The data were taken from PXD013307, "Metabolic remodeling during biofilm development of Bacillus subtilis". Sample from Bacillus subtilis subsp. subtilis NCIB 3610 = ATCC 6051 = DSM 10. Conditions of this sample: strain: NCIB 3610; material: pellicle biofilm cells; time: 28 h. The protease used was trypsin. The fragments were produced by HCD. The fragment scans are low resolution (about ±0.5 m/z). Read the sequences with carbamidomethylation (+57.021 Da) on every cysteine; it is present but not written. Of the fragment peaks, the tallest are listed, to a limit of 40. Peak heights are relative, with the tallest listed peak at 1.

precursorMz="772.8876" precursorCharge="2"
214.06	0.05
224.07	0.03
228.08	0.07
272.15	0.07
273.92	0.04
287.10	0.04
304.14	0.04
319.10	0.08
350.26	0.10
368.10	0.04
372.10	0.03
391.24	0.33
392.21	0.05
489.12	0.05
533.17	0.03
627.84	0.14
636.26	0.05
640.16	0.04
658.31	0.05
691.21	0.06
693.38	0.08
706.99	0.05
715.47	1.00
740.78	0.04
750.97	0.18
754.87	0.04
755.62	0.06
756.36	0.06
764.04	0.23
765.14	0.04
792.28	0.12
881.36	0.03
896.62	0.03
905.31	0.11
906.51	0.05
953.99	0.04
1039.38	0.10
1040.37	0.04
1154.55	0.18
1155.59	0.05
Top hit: DGTPIRLTGQDSER
Estimated confidence: very strong, 99%
Calculated mass: 1543.7590 Da
Precursor error: +1.0 ppm
Matched intensity: 65%
Protein match: 2-oxoglutarate dehydrogenase E1 component (odhA, P23129)
Organism: Bacillus subtilis
Precursor neutral mass: 1543.761 Da
Peak annotations: 304.14 y2+; 391.24 y3+; 691.21 y6+; 792.28 y7+; 905.31 y8+; 636.26 y11++; 715.47 y13++; 273.92 b3+; 640.16 b6+; 1039.38 b10+; 1154.55 b11+; 287.10 y2-NH3+; 489.12 y4-NH3+; 764.04 precursor-H2O++; 392.21 y3+ isotope; 906.51 y8+ isotope; 1040.37 b10+ isotope; 1155.59 b11+ isotope